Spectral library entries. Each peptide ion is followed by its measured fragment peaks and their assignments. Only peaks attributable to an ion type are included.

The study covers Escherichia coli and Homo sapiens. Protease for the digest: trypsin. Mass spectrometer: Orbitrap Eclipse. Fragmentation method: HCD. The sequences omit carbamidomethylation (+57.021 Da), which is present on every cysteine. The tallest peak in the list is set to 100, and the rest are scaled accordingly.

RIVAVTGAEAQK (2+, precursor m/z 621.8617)
> (897.514,100) (b9)
> (968.551,73) (b10)
> (613.349,55) (prec-17(2+))
> (129.102,47) (y1-18)
> (1096.609,45) (b11)
> (147.112,44) (y1)
> (768.472,41) (b8)
> (258.144,36) (y2-17)
> (346.208,35) (y3)
> (697.435,34) (b7)
> (869.520,28) (a9)
> (539.366,25) (b5)
> (275.171,22) (y2)
> (940.555,21) (a10)
> (257.160,21) (y2-18)
> (130.086,19) (y1-17)
> (1068.614,18) (a11)
> (449.261,17) (b9(2+))
> (384.740,17) (b8(2+))
> (640.414,16) (b6)
> (101.071,14) (imm. Q)
> (340.216,14) (b7-18(2+))
> (612.855,12) (prec-18(2+))
> (740.478,11) (a8)
> (102.055,10) (imm. E)
> (200.102,10) (int AQ)
> (440.298,9) (b4)
> (475.251,9) (y4)
> (704.355,8) (y7)
> (359.155,7) (int TGAE)
> (511.370,7) (a5)
> (284.196,7) (int IVA)
> (880.488,7) (b9-17)
> (129.066,6) (int GA)
Posterior probability: 99%

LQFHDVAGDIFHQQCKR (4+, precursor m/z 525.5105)
> (680.332,100) (y11(2+))
> (644.814,84) (y10(2+))
> (787.380,70) (y13(2+))
> (856.416,66) (y6)
> (570.942,57) (y14(3+))
> (719.361,57) (y5)
> (110.071,55) (imm. H)
> (428.714,49) (y6(2+))
> (619.965,48) (y15(3+))
> (285.135,44) (int FH)
> (558.790,44) (y8(2+))
> (120.081,40) (imm. F)
> (502.248,39) (y7(2+))
> (175.119,36) (y1)
> (729.866,32) (y12(2+))
> (641.304,31) (b5)
> (591.304,24) (y4)
> (321.156,24) (b5(2+))
> (1003.485,24) (y7)
> (400.162,23) (int FHD)
> (242.150,23) (b2)
> (616.303,17) (y9(2+))
> (740.372,17) (b6)
> (253.093,15) (int HD)
> (855.909,14) (y14(2+))
> (257.140,14) (int FH-28)
> (662.651,14) (y16(3+))
> (983.455,12) (b9)
> (225.123,11) (b2-17)
Posterior probability: 99%

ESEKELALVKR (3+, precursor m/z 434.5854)
> (175.119,100) (y1)
> (402.283,91) (y3)
> (515.367,69) (y4)
> (303.214,47) (y2)
> (428.583,41) (prec-18(3+))
> (585.252,40) (b5-18)
> (586.404,39) (y5)
> (102.055,30) (a1)
> (157.133,19) (int LA-28)
> (258.187,19) (y4(2+))
> (698.336,16) (b6-18)
> (769.374,16) (b7-18)
> (828.531,14) (y7)
> (185.128,13) (int LA)
> (158.092,12) (y1-17)
> (699.488,11) (y6)
> (293.706,11) (y5(2+))
> (286.188,11) (y2-17)
> (189.087,11) (a2)
> (199.071,10) (b2-18)
> (201.645,10) (y3(2+))
> (217.082,9) (b2)
> (478.817,9) (y8(2+))
Posterior probability: 99%